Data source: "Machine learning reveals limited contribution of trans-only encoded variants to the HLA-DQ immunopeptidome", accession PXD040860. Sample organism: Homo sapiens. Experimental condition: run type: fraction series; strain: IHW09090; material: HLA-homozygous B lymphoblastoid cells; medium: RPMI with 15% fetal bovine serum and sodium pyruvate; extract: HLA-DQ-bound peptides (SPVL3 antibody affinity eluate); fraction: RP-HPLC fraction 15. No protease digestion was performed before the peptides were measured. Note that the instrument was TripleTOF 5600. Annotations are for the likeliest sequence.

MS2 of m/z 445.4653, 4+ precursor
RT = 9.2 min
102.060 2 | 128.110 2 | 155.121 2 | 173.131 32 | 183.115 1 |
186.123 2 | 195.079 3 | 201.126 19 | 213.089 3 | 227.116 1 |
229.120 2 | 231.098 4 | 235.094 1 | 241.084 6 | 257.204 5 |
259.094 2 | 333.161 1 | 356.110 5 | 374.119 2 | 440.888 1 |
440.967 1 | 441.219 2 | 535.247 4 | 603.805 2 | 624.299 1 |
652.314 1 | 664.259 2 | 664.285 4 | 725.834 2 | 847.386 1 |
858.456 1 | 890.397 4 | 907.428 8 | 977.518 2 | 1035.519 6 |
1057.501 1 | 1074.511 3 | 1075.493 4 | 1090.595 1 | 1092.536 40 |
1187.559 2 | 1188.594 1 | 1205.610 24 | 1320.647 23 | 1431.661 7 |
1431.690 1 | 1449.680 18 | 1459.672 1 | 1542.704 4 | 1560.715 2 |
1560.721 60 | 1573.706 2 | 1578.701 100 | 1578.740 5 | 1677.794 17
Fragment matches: y2 235.094; y5 535.247; y6 664.285; y8 907.428; y9 1035.519; y10 1092.536; y11 1205.610; y12 1320.647; y12³⁺ 440.888; y13 1449.680; y14 1578.740; y15 1677.794; b2 201.126; y4-NH3²⁺ 231.098; y8-NH3 890.397; y10-H2O 1074.511; y10-NH3 1075.493; y11-NH3 1188.594; y12-NH3²⁺ 652.314; y13-H2O 1431.690; y14-H2O 1560.721; b2-H2O 183.115; a2 173.131; parent-H2O⁴⁺ 440.967; parent-NH3⁴⁺ 441.219; int(GK) 186.123; int(VE) 229.120; int(EE-H2O) 241.084; int(EE) 259.094; int(EED-H2O) 356.110; int(EED) 374.119
Call: TVEEDLGKSREGSRTD
Estimated probability: 0.99
Modified residues: none
Monoisotopic mass: 1777.8442 Da
Precursor mass error: -6.8 ppm
Share of listed intensity explained: 67%
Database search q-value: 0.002
Protein: Endoplasmin (HSP90B1, P14625)
Protein positions: 30-45
Organism: Homo sapiens